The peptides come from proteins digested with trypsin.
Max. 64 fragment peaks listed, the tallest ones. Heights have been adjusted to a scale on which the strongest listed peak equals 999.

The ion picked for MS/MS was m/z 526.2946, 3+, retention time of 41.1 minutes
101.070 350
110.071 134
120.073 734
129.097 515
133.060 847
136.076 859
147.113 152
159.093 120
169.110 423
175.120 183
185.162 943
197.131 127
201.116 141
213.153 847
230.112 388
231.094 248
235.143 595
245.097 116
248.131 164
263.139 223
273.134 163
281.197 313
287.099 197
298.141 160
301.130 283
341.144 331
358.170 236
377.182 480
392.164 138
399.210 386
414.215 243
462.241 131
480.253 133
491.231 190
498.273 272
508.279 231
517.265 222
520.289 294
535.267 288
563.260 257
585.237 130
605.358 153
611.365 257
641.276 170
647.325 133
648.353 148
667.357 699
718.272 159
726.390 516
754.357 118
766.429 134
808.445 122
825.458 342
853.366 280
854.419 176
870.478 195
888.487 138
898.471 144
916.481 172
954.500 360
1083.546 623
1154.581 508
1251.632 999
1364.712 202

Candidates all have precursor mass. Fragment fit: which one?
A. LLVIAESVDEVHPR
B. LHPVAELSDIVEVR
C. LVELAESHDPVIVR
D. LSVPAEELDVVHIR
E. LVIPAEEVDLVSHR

Select E (LVIPAEEVDLVSHR). Counting the matched b and y ions gives 2 for A, 1 for B, 2 for C, 1 for D and 10 for E.

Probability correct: 0.99
Identified fragments: y1 at 175.120, y3 at 399.210, y5 at 611.365, y6 at 726.390, y7 at 825.458, y8 at 954.500, y9 at 1083.546, y10 at 1154.581, y11 at 1251.632, y12 at 1364.712, precursor-H2O^3+ at 520.289, int. PAE at 298.141, int. PAEEVD at 641.276, immonium H at 110.071